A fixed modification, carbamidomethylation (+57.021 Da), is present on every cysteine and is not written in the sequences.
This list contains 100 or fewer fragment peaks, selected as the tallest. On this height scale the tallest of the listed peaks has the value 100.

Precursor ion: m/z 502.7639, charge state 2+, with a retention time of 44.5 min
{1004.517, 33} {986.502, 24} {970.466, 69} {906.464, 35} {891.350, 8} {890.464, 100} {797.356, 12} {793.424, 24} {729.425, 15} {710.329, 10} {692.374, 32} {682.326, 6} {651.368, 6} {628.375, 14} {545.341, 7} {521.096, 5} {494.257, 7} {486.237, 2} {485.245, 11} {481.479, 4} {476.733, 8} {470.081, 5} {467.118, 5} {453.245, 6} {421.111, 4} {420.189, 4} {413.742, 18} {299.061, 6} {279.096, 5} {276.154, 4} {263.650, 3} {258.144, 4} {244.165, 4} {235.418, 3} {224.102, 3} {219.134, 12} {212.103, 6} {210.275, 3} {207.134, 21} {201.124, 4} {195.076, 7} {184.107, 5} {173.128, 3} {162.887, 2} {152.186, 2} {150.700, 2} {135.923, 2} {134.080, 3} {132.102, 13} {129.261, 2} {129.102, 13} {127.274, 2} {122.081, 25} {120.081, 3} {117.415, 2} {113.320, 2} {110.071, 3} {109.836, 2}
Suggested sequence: NPTM[Oxidation]RLGSL [high, 99%]
Formula: C41H73N13O14S
Calculated monoisotopic mass: 1003.5121 Da
Mass error: +1.2 ppm
Matched intensity: 28%
Source protein: Protein kinase C eta type (PRKCH, P24723)
Residues: 592-600
Protein's organism: Homo sapiens
Observed mass: 1003.513 Da
Stretches of unproven order: N1-P2, R5-L6
Peaks accounted for: 132.102: y1; 184.107: a2; 195.076: b2-NH3; 201.124: y2-H2O; 212.103: b2; 219.134: y2; 258.144: y3-H2O; 276.154: y3; 545.341: y5; 628.375: y6-CH4SO; 692.374: y6; 729.425: y7-CH4SO; 793.424: y7; 1004.517: precursor

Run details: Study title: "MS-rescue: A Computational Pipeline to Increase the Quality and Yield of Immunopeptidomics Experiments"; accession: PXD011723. The sample is from Homo sapiens. Sample conditions: strain: Jurkat; material: cells; health: T-cell acute lymphoblastic leukemia; treatment: lysis with sodium deoxycholate; dose: 0.25% (w/v); extract: HLA class I immunoprecipitation (W6/32); fraction: pooled odd fractions. Prep note: protease digestion skipped. Analysis was carried out on Orbitrap Fusion Lumos.